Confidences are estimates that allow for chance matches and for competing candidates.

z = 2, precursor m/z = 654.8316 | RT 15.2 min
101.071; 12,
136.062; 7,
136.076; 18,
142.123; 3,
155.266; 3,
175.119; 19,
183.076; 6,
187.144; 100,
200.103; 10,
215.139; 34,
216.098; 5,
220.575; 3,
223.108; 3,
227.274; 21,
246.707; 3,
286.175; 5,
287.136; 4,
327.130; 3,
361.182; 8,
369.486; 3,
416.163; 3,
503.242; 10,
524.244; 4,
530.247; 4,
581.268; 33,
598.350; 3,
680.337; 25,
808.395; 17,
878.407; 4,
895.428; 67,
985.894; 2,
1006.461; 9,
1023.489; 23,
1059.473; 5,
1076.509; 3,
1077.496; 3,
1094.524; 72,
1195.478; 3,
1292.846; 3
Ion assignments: 175.119 y1 +R; 361.182 y3 +AD; 524.244 y4 +Y; 581.268 y5 +G; 680.337 y6 +V; 808.395 y7 +Q; 895.428 y8 +S; 1023.489 y9 +Q; 1094.524 y10 +A; 215.139 b2 +TI; 286.175 b3 +A; 878.407 y8-NH3; 1006.461 y9-NH3; 503.242 y9-H2O++; 1076.509 y10-H2O; 1077.496 y10-NH3; 187.144 a2; 200.103 internal-AQ; 216.098 internal-QS; 287.136 internal-AQS; 101.071 immonium Q; 136.076 immonium Y
Shortlist: {"TIAQSQVGYADR": 0.99}
Modified residues: none
Molecular formula: C55H89N17O20
Calculated monoisotopic mass: 1307.6470 Da
Precursor error: +1.3 ppm
Share of listed intensity explained: 86%
Bonds covered: 9 of 11
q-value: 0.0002
Order not fixed by the main ion series: T1-I2, A10-D11

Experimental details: The protease used was trypsin. These are HCD spectra.